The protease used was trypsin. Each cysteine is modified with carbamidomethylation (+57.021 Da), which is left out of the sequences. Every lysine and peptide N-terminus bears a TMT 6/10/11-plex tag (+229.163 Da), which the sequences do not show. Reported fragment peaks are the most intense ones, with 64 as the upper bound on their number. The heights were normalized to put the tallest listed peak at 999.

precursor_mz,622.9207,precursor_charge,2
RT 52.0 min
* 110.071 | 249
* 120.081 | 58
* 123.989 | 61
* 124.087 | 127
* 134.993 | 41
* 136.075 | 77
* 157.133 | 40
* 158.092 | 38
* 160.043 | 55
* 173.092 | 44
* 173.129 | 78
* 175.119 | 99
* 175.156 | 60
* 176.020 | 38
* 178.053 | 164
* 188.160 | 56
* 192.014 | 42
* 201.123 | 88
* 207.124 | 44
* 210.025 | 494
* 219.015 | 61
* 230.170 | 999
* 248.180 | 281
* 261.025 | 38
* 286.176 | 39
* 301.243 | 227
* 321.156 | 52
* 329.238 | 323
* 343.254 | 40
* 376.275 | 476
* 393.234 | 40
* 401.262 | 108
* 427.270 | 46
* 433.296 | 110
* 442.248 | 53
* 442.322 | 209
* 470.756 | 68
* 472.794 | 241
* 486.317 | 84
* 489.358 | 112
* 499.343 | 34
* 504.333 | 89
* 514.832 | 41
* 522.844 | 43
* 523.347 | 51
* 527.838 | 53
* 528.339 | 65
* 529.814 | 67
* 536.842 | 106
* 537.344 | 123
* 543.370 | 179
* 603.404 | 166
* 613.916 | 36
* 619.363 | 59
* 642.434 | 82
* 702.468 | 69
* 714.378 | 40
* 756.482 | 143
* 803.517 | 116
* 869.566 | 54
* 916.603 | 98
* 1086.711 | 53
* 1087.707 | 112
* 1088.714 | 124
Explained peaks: whole tag at 230.170, a1 at 301.243, b1 at 329.238, y1 at 376.275, b2 at 442.322, y2 at 489.358, b3 at 543.370, y3 at 603.404, parent-H2O++ at 613.916, b4 at 642.434, y4 at 702.468, b5 at 756.482, y5 at 803.517, b6 at 869.566, y6 at 916.603
Leading candidate: VLTVNIK
Confidence: 0.99
PTMs: only the fixed ones
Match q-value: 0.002
Neutral mass: 1243.827 Da